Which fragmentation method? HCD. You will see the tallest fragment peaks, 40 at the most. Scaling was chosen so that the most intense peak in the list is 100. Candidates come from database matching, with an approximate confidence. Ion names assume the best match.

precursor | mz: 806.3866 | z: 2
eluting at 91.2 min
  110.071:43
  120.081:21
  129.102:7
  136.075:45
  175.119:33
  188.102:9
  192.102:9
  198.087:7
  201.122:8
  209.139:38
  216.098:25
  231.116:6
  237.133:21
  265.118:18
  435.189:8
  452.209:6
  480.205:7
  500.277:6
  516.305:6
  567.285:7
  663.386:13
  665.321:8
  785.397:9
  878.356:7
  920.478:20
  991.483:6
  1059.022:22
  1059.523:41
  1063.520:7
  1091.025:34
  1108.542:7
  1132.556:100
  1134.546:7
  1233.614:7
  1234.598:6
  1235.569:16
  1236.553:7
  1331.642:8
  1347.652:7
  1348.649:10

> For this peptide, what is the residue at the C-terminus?
R = arginine.

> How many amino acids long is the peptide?
It has 13 residues.

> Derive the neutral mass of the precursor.
Multiplying (m/z − 1.00728) by 2 gives a neutral mass of 1610.759 Da.

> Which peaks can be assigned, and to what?
  175.119 y1
  516.305 y4
  663.386 y5
  920.478 y7
  1132.556 y9
  1233.614 y10
  1347.652 y11
  265.118 b2
  480.205 b4
  665.321 y11-H2O^2
  188.102 internal-TN-CO
  198.087 internal-TN-H2O
  216.098 internal-TN
  120.081 Imm-F
  136.075 Imm-Y
  1348.649 y11 iso1

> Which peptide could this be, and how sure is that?
YTNTPDEQFILDR
Posterior probability: 0.99